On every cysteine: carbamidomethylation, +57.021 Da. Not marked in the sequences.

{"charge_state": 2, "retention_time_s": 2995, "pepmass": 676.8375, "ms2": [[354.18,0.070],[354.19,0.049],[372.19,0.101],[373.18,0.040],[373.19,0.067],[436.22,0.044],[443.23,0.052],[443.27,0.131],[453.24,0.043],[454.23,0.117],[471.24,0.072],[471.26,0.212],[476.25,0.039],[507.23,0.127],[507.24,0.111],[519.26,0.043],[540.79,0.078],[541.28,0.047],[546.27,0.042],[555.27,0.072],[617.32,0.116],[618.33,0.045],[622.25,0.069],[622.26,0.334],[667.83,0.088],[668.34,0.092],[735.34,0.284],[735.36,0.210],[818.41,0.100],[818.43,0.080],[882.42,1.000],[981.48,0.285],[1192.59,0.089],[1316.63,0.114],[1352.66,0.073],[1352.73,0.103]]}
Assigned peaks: 507.23 y4 | 622.26 y5 | 735.34 y6 | 882.42 y7 | 981.48 y8 | 555.27 y9 2+ | 372.19 b4 | 471.26 b5 | 618.33 b6 | 443.23 y4-CH4SO | 818.41 y7-CH4SO | 546.27 y9-H2O 2+ | 1192.59 y10-H2O | 354.18 b4-H2O | 453.24 b5-H2O | 454.23 b5-NH3 | 667.83 prec-H2O 2+ | 1352.66 prec
Hits: {"AATQVFIDAM(+15.99)NR": "confident"}
Mods: oxidation on M10; Elemental formula: C57H93N17O19S; Calculated monoisotopic mass: 1351.6554 Da; Share of listed intensity explained: 68%; Bonds covered: 6 of 11; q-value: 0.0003; Observed mass: 1351.660 Da; Residues whose order the peaks leave open: A1-T3, A9-R12

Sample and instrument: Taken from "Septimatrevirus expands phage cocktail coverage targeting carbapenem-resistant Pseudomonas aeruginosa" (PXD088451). Digest: trypsin. MS used: timsTOF HT.